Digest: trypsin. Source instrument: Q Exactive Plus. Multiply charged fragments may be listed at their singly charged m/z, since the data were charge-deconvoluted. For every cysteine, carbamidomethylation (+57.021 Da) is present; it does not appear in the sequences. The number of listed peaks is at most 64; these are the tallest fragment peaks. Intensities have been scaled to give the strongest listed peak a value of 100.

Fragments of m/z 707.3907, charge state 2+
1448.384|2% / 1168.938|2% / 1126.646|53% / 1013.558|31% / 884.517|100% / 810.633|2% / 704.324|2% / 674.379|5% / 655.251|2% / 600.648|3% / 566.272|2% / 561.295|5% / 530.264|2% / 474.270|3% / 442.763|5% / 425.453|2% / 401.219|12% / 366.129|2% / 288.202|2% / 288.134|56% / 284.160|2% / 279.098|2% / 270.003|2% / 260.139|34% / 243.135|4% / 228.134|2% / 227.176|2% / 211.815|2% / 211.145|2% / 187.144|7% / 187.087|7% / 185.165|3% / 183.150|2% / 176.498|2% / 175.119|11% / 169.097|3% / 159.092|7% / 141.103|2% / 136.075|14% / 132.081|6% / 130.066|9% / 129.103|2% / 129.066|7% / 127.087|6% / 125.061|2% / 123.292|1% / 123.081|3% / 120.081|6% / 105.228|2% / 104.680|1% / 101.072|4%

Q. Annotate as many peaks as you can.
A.
159.092 imm. W
175.119 y1
183.150 int PL-CO
211.145 int PL
227.176 int LL
243.135 int LE
260.139 a2
288.134 b2
288.202 y2
401.219 b3
442.763 y8²⁺
474.270 y4
530.264 b4
561.295 y5
674.379 y6
884.517 y8
1013.558 y9
1126.646 y10

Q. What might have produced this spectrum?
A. TWLEPLLSGEIR - very high

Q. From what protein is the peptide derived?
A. (R)-benzylsuccinyl-CoA dehydrogenase (bbsG, A0A072ZNS6), residues 119 to 130.